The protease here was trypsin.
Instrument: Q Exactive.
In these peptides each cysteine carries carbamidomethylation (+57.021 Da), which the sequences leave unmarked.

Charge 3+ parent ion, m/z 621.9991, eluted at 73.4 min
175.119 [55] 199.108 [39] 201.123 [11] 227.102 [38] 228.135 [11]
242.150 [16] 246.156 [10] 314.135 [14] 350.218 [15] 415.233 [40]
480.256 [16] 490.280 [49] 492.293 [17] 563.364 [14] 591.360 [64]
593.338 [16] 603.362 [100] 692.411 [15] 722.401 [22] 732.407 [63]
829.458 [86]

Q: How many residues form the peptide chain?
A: Peptide length = 16 residues.

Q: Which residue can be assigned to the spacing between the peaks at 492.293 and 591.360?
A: The spacing comes out at 99.067. That corresponds to valine (V), residue mass 99.068.

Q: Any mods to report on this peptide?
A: Negative.

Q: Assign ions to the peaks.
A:
y5	603.362
y7	829.458
b5	591.360
y6	732.407
y1	175.119
y4	490.280
y7++	415.233
internal TP	199.108
internal PE	227.102
b6	722.401
b4	492.293
b2	242.150
internal IHV	350.218
a5	563.364
internal PDT	314.135
y2	246.156

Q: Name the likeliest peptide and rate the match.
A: IQIHVMPDTPEIMLAR
Estimated confidence: firm
Could also be: n/a

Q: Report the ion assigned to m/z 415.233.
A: For m/z 415.233, the assignment is y7++: the last 7 residues (PEIMLAR), charge 2+.

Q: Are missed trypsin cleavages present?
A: Missed sites: 0.

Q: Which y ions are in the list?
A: y1, y2, y4, y5, y6 and y7.